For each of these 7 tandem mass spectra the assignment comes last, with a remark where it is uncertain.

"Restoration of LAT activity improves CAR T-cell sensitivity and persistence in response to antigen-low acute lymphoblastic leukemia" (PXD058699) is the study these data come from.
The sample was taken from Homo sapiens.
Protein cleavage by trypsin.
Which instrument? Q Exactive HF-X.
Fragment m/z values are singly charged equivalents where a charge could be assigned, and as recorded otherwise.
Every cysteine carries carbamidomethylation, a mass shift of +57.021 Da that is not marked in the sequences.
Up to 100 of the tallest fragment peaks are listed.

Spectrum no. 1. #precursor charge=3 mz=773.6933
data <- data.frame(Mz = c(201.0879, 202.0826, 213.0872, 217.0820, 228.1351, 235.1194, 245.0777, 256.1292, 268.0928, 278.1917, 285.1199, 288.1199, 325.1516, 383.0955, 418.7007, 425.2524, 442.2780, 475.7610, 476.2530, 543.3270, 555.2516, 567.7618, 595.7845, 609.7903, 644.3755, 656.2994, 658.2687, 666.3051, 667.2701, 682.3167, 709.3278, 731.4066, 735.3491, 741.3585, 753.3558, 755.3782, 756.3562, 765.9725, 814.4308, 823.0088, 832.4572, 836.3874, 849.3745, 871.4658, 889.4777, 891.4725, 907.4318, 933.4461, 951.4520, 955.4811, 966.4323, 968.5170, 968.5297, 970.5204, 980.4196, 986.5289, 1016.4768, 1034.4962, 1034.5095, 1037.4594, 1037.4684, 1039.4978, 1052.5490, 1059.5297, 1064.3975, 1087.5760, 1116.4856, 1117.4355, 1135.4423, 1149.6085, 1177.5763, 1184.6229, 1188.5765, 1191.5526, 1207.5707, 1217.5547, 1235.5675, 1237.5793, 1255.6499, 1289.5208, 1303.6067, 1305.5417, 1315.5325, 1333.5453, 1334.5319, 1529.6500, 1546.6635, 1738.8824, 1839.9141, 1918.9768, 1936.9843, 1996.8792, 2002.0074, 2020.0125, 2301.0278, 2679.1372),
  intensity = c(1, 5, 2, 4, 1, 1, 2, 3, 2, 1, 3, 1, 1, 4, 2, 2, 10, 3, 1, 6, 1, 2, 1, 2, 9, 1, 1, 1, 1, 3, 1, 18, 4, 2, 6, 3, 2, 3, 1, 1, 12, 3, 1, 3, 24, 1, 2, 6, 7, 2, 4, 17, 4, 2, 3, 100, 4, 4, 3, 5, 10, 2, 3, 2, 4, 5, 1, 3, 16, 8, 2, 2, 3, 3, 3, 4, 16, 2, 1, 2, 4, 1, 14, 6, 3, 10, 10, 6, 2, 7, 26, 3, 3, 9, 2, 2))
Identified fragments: 202.0826 (b2+); 256.1292 (internal TPG); 285.1199 (b3-H3PO4+); 383.0955 (b3+); 425.2524 (y4-NH3+); 442.2780 (y4+); 543.3270 (y5+); 555.2516 (internal PRN[Deamidated]DA); 567.7618 (b11-H3PO4++); 644.3755 (y6+); 658.2687 (b12-H2O++); 667.2701 (b12++); 682.3167 (internal PTPRN[Deamidated]D); 731.4066 (y7+); 814.4308 (y8-H2O+); 832.4572 (y8+); 871.4658 (y9-H2O+); 889.4777 (y9+); 966.4323 (b9-H3PO4+); 968.5170 (y10-H2O+); 986.5289 (y10+); 1037.4684 (b10-H3PO4+); 1064.3975 (b9+); 1087.5760 (y11+); 1117.4355 (b10-H2O+); 1135.4423 (b10+); 1184.6229 (y12+); 1235.5675 (b12-H3PO4+); 1255.6499 (y13+); 1305.5417 (a12+); 1315.5325 (b12-H2O+); 1333.5453 (b12+); 1738.8824 (y17+); 1839.9141 (y18+); 1918.9768 (y19-H2O+); 1936.9843 (y19+); 2020.0125 (y20-H3PO4+)
Suggested sequence: SNT[Phospho]PTPRN[Deamidated]DAPTPGTSTTPGLR [90%]
Calculated monoisotopic mass: 2318.0540 Da
Source protein: Transducin-like enhancer protein 3 (TLE3, Q04726)
Position in protein: 317-338
Order taken from the database: S1-N2, P6-D9, P19-R22

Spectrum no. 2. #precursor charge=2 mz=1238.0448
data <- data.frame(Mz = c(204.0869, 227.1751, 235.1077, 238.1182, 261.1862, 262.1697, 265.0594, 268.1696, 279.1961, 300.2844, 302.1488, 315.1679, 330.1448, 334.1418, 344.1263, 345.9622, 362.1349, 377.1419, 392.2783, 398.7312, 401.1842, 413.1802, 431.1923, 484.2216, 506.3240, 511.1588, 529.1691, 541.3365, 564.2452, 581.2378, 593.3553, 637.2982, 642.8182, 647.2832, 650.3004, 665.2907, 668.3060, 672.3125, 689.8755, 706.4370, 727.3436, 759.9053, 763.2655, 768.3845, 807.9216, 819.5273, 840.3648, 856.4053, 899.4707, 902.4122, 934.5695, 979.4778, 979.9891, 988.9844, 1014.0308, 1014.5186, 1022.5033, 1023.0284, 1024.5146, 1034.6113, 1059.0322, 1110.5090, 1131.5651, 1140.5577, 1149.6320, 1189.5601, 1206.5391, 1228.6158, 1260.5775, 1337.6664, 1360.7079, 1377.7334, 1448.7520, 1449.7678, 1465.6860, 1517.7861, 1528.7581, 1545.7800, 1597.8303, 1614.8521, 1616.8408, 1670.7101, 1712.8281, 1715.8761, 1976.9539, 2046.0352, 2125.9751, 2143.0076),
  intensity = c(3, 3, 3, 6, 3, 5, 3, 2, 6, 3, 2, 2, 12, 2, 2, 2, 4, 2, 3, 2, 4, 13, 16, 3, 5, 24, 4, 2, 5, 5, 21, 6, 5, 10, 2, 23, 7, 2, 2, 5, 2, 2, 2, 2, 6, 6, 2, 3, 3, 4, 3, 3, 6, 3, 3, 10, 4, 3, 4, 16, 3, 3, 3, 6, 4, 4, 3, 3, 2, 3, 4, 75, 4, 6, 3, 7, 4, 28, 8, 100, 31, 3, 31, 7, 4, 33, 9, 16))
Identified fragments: 227.1751 (internal LL); 235.1077 (b2+); 261.1862 (y2-H2O+); 262.1697 (y2-NH3+); 265.0594 (internal PS[Phospho]); 279.1961 (y2+); 315.1679 (internal LSN); 344.1263 (internal PMD); 392.2783 (y3+); 401.1842 (b4-H3PO4+); 506.3240 (y4+); 529.1691 (internal PS[Phospho]YT); 564.2452 (b5-H3PO4+); 593.3553 (y5+); 665.2907 (b6-H3PO4+); 706.4370 (y6+); 763.2655 (b6+); 807.9216 (y15-H3PO4++); 819.5273 (y7+); 988.9844 (y17++); 1034.6113 (y9+); 1149.6320 (y10+); 1360.7079 (y12-NH3+); 1377.7334 (y12+); 1448.7520 (y13+); 1449.7678 (y13+ M+1); 1517.7861 (y14-H3PO4+); 1614.8521 (y15-H3PO4+); 1712.8281 (y15+); 1715.8761 (y16-H3PO4+); 1976.9539 (y17+); 2143.0076 (y19-H3PO4+)
Suggested sequence: YAPS[Phospho]YTPS[Phospho]APMDTNLLSNIQK[Label:2H(4)] [98%]
Calculated monoisotopic mass: 2474.0780 Da
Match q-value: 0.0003
Source protein: Vacuolar protein sorting-associated protein 51 homolog (VPS51, Q9UID3)
Position in protein: 660-680
Order taken from the database: Y1-A2, P3-S4, Y5-T6, P7-S8, P10-M11, T13-N14, Q20-K21

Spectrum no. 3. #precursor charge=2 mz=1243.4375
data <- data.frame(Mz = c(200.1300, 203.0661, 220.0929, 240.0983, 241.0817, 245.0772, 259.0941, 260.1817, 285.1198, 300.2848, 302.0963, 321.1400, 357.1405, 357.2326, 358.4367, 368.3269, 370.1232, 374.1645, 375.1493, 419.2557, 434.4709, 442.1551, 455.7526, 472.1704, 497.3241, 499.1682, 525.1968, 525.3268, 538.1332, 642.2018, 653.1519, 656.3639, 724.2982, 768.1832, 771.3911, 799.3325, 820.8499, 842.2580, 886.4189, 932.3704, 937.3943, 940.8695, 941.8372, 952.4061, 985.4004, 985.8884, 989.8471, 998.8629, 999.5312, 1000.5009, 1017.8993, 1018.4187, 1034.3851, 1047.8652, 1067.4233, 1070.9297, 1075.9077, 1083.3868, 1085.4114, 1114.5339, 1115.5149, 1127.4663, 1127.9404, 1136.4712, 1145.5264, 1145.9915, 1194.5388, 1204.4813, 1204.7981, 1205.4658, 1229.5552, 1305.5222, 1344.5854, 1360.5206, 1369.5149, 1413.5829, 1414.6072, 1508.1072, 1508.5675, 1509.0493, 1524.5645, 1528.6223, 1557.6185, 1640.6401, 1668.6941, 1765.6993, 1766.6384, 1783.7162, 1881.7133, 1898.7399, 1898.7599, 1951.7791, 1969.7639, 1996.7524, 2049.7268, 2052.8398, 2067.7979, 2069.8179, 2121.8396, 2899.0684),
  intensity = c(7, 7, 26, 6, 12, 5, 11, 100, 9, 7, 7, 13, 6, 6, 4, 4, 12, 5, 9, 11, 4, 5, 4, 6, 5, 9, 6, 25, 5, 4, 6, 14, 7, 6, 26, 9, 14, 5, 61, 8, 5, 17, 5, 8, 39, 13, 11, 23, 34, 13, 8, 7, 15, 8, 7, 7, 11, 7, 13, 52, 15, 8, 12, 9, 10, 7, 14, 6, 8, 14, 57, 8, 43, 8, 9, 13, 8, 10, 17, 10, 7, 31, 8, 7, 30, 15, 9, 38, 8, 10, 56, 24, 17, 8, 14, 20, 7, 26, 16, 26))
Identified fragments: 203.0661 (y2-NH3+); 220.0929 (y2+); 260.1817 (b2+); 302.0963 (internal ADD); 321.1400 (y3+); 357.2326 (b3+); 374.1645 (y4-H2O+); 375.1493 (y4-NH3+); 525.3268 (b5+); 656.3639 (b6+); 771.3911 (b7+); 842.2580 (y8-H2O+); 886.4189 (b8+); 998.8629 (b18-H3PO4++); 1034.3851 (b19-H3PO4++); 1114.5339 (b10+); 1229.5552 (b11+); 1344.5854 (b12+); 1528.6223 (b14-H3PO4+); 1881.7133 (b17-H3PO4+)
Suggested sequence: R[Label:13C(6)]PPPAMDDLDDDS[Phospho]DS[Phospho]ADDATSN [99%]
Calculated monoisotopic mass: 2484.8609 Da
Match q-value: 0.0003
Source protein: Putative protein PTGES3L (PTGES3L, E9PB15)
Position in protein: 145-166
Order taken from the database: R1-P2, P4-A5, L9-D10, S13-A19, S21-N22

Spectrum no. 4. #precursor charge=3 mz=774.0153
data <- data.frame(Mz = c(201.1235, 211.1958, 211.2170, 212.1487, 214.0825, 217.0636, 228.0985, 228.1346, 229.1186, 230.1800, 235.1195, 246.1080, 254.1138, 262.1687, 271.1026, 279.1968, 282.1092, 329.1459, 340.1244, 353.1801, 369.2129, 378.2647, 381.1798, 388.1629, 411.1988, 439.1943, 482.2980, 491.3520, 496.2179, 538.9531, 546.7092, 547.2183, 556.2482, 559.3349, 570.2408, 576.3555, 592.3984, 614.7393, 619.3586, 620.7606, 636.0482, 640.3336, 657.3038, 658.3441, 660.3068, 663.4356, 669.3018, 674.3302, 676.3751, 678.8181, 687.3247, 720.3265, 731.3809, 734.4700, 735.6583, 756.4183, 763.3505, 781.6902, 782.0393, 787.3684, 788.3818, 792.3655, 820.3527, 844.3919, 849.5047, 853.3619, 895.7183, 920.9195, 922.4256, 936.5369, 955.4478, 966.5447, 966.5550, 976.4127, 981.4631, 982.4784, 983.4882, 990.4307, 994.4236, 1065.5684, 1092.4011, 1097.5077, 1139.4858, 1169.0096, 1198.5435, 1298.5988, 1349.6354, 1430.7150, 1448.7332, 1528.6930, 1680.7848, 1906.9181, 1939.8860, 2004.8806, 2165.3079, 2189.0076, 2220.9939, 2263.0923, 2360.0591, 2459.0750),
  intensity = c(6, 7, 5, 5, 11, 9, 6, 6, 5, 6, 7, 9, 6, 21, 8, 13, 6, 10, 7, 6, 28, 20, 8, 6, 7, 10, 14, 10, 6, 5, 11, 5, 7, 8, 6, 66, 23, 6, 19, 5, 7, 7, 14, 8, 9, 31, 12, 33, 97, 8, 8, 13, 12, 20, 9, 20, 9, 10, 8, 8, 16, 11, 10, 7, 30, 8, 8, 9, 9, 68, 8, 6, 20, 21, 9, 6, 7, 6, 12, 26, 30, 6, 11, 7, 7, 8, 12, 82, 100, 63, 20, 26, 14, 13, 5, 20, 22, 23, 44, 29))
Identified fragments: 228.0985 (b3-H2O+); 246.1080 (b3+); 262.1687 (y2-NH3+); 279.1968 (y2+); 329.1459 (b4-H2O+); 378.2647 (y3+); 491.3520 (y4+); 546.7092 (b10++); 592.3984 (y5+); 663.4356 (y6+); 734.4700 (y7+); 849.5047 (y8+); 936.5369 (y9+); 994.4236 (b10-H3PO4+); 1065.5684 (y10+); 1092.4011 (b10+)
Suggested sequence: TGSTSS[Phospho]K[Label:2H(4)]EDDYESDAATIVQK[Label:2H(4)] [35%] / TGSTS[Phospho]SK[Label:2H(4)]EDDYESDAATIVQK[Label:2H(4)] [30%] / TGST[Phospho]SSK[Label:2H(4)]EDDYESDAATIVQK[Label:2H(4)] [15%] / TGS[Phospho]TSSK[Label:2H(4)]EDDYESDAATIVQK[Label:2H(4)] [10%]
These differ only in where the modification sits.
Source protein: E3 ubiquitin-protein ligase UBR4 (UBR4, Q5T4S7)
Position in protein: 360-380

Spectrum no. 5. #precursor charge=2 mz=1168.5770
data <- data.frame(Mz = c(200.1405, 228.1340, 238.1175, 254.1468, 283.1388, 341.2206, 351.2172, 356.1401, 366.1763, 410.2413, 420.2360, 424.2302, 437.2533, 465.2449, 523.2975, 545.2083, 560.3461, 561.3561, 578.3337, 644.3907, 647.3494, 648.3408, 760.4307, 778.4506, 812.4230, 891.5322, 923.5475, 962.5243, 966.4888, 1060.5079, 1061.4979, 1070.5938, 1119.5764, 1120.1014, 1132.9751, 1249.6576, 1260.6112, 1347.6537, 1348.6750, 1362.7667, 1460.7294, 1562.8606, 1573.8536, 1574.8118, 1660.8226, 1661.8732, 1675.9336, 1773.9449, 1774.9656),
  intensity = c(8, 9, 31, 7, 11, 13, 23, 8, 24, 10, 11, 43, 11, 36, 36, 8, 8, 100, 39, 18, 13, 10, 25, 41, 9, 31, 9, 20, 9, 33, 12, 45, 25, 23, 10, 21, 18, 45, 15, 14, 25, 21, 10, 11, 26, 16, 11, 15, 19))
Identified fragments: 200.1405 (internal QV-CO); 228.1340 (internal QV); 238.1175 (b3-H3PO4+); 283.1388 (internal PGQ); 341.2206 (internal QVL); 351.2172 (y3+); 366.1763 (b4-H3PO4+); 465.2449 (b5-H3PO4+); 545.2083 (b5-H2O+); 561.3561 (y5+); 578.3337 (b6-H3PO4+); 644.3907 (y6-H3PO4+); 778.4506 (b8-H3PO4+); 891.5322 (b9-H3PO4+); 962.5243 (y9-H3PO4+); 1060.5079 (y9+); 1119.5764 (p-H3PO4++); 1249.6576 (y12-H3PO4+); 1260.6112 (y11+); 1347.6537 (y12+); 1362.7667 (y13-H3PO4+); 1460.7294 (y13+); 1562.8606 (y15-H3PO4+); 1660.8226 (y15+); 1675.9336 (y16-H3PO4+); 1773.9449 (y16+)
Suggested sequence: T[Phospho]PGQVLSLISSLGFNT[Phospho]PIAEK[Label:2H(4)] [99%]
Calculated monoisotopic mass: 2335.1416 Da
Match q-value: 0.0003
Source protein: Serine/threonine-protein kinase greatwall (MASTL, Q96GX5)
Position in protein: 207-227
Order taken from the database: T1-V5, S7-L8, S11-L12, G13-T16, P17-I18, A19-K21

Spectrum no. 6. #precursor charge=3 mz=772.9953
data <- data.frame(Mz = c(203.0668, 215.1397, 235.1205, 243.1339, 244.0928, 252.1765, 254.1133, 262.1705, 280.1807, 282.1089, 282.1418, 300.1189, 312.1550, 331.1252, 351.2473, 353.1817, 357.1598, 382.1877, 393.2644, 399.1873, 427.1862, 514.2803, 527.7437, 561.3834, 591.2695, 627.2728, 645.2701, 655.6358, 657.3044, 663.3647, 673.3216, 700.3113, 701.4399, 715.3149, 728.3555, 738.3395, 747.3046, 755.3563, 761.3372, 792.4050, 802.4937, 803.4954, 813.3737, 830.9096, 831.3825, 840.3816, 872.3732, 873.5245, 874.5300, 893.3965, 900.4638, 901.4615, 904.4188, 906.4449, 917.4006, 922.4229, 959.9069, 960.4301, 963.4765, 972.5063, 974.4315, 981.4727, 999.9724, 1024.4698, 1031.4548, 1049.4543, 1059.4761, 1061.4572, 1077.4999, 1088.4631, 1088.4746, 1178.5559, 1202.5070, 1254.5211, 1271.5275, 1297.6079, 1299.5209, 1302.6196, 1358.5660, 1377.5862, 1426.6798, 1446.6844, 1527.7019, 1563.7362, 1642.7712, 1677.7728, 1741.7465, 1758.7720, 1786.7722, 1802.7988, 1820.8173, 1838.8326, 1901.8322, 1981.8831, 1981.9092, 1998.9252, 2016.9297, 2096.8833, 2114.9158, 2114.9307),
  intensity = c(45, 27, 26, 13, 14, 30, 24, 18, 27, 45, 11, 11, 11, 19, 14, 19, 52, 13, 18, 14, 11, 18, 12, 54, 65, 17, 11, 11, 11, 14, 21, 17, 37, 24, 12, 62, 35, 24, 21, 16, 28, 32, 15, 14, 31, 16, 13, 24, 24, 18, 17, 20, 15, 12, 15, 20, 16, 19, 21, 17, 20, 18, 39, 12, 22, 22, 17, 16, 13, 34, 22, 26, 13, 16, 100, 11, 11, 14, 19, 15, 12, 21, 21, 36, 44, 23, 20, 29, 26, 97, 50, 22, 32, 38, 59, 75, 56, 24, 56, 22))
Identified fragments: 203.0668 (b2+); 262.1705 (y2-H2O+); 280.1807 (y2+); 282.1089 (b3-H2O+); 300.1189 (b3+); 331.1252 (internal ENS); 357.1598 (internal PVC); 382.1877 (internal PHF); 393.2644 (y3+); 399.1873 (b4+); 591.2695 (internal PVCPH); 663.3647 (y6-H3PO4+); 738.3395 (internal PVCPHF); 761.3372 (y6+); 792.4050 (y7-H3PO4+); 872.3732 (y7-H2O+); 906.4449 (y8-H3PO4+); 959.9069 (y16++); 963.4765 (y9-H3PO4+); 1049.4543 (y18-NH3++); 1178.5559 (y11-H3PO4+); 1377.5862 (y12+); 1426.6798 (y13-H3PO4+); 1563.7362 (y14-H3PO4+); 1741.7465 (y15-NH3+); 1758.7720 (y15+); 1820.8173 (y16-H3PO4+); 2016.9297 (y18-H3PO4+); 2114.9158 (y18+)
Suggested sequence: DSPVCPHFTTNGNENSS[Phospho]IEK[Label:2H(4)] [60%] / DSPVCPHFTTNGNENS[Phospho]SIEK[Label:2H(4)] [40%]
These differ only in where the modification sits.
Source protein: Lipopolysaccharide-responsive and beige-like anchor protein (LRBA, P50851)
Position in protein: 978-997

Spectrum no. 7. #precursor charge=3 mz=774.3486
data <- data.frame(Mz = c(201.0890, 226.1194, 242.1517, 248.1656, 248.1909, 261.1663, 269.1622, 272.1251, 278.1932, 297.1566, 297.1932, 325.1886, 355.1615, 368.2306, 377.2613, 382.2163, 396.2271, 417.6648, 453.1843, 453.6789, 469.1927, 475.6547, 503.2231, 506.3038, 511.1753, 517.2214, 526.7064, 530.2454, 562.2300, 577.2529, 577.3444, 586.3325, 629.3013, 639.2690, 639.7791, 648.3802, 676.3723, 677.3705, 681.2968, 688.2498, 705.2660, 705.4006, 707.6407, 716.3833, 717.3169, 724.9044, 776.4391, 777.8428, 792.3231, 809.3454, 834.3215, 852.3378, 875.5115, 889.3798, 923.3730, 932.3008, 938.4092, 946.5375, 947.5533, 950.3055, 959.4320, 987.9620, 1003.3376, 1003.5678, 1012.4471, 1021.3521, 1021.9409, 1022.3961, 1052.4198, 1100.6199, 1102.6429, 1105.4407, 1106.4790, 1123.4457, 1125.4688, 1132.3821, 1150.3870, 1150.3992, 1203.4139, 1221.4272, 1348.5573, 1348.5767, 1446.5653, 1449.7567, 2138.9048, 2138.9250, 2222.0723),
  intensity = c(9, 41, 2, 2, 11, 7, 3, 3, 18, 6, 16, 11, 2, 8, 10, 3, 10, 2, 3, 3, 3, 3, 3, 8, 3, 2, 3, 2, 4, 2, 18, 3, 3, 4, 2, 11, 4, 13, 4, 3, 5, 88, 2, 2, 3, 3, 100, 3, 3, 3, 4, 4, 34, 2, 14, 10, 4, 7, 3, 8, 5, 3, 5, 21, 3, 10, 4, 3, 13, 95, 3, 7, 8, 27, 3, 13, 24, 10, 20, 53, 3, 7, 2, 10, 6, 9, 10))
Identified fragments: 201.0890 (internal EA); 226.1194 (internal APG); 242.1517 (internal AVA); 261.1663 (y2-NH3+); 272.1251 (internal AEA); 278.1932 (y2+); 297.1566 (internal APGA); 325.1886 (internal PGAV); 355.1615 (internal EAPG); 377.2613 (y3+); 396.2271 (internal PGAVA); 469.1927 (b4+); 475.6547 (b8++); 506.3038 (y4+); 511.1753 (b9++); 526.7064 (b10-H3PO4++); 562.2300 (b11-H3PO4++); 577.3444 (y5+); 586.3325 (y13++); 639.2690 (b13-H3PO4++); 648.3802 (y6+); 677.3705 (y15-H2O++); 688.2498 (b13++); 705.4006 (y7+); 776.4391 (y8+); 852.3378 (b8-H3PO4+); 875.5115 (y9+); 923.3730 (b9-H3PO4+); 932.3008 (b8-H2O+); 946.5375 (y10+); 950.3055 (b8+); 1003.3376 (b9-H2O+); 1003.5678 (y11+); 1021.3521 (b9+); 1052.4198 (b10-H3PO4+); 1100.6199 (y12+); 1123.4457 (b11-H3PO4+); 1132.3821 (b10-H2O+); 1150.3870 (b10+); 1203.4139 (b11-H2O+); 1221.4272 (b11+); 1348.5573 (b14-H3PO4+)
Suggested sequence: EMAHGS[Phospho]QEAEAPGAVAGAAEVPR[Label:13C(6)] [99%]
Calculated monoisotopic mass: 2320.0251 Da
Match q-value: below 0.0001
Source protein: NudC domain-containing protein 3 (NUDCD3, Q8IVD9)
Position in protein: 141-163
Order taken from the database: E1-H4, G5-E8, P22-R23